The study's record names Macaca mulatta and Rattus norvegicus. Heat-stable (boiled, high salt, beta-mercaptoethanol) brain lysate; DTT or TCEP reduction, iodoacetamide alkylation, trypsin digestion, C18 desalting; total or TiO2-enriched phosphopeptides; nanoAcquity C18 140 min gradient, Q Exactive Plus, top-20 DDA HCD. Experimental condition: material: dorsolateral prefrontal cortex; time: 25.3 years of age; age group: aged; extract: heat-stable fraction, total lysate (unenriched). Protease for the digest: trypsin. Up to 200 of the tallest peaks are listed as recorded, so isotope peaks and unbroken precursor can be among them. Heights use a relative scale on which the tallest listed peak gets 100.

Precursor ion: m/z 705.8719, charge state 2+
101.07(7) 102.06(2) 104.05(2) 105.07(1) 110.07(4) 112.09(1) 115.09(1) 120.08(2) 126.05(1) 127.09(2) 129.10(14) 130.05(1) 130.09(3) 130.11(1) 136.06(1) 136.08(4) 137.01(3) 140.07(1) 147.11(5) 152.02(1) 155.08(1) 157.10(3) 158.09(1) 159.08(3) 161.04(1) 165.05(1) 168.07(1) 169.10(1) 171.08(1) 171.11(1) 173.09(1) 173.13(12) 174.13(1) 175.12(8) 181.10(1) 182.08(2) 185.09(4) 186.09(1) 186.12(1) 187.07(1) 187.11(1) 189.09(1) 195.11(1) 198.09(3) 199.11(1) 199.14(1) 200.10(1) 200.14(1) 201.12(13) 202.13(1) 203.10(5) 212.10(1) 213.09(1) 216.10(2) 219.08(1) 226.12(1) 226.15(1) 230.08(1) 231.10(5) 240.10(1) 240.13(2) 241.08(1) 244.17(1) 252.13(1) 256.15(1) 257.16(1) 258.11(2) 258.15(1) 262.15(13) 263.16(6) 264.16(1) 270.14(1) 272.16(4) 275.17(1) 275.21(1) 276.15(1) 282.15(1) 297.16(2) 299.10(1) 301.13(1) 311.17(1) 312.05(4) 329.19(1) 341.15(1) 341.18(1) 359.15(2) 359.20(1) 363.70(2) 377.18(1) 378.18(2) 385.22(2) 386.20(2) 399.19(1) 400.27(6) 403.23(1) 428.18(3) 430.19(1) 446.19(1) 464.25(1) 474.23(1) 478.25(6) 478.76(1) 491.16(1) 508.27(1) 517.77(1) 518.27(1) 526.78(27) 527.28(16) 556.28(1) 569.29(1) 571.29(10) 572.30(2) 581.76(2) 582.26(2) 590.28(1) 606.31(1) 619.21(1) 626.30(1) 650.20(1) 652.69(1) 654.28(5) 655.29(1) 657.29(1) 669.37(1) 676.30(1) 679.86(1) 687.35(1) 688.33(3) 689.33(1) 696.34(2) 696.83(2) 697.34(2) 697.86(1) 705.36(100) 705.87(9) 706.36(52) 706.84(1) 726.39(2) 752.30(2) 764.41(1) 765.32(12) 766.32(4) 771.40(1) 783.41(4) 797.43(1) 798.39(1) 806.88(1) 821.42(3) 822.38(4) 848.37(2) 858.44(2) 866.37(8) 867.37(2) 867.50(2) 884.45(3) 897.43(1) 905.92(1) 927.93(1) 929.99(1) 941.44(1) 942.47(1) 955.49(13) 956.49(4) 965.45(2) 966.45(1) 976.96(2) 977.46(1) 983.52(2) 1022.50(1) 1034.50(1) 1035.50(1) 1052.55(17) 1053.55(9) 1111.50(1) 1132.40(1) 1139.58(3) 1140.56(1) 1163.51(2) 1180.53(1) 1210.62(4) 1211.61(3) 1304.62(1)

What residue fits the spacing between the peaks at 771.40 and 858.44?
The two peaks differ by 87.04; this matches serine (S), residue mass 87.03.

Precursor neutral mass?
M = (m/z − 1.00728) × 2 = 1409.729 Da.

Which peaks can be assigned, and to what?
imm Q: 101.07
imm R-NH3: 112.09
y1-NH3+: 158.09
a2+: 173.13
a2+ isotope: 174.13
y1+: 175.12
b2+: 201.12
b2+ isotope: 202.13
int(VAS-H2O): 240.13
a3+: 244.17
int(VAS): 258.15
b3+: 272.16
b4-H2O+: 341.18
b4+: 359.20
y9++: 478.25
y9++ isotope: 478.76
y10-H2O++: 517.77
y10-NH3++: 518.27
y10++: 526.78
y10++ isotope: 527.28
y5+: 571.29
parent++: 705.87
y7+: 771.40
y8+: 858.44
y9+: 955.49
y9+ isotope: 956.49
y10+: 1052.55
y10+ isotope: 1053.55
y11+: 1139.58
y12+: 1210.62

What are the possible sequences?
TVASPPSSLPQGNR
Confidence in the match: secure

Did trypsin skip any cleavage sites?
None present.

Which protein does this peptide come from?
Cortactin-binding protein 2 (CTTNBP2, A0A1D5RIS6, Macaca mulatta), residues 583 to 596; the same sequence is also encoded elsewhere (other genes: 1).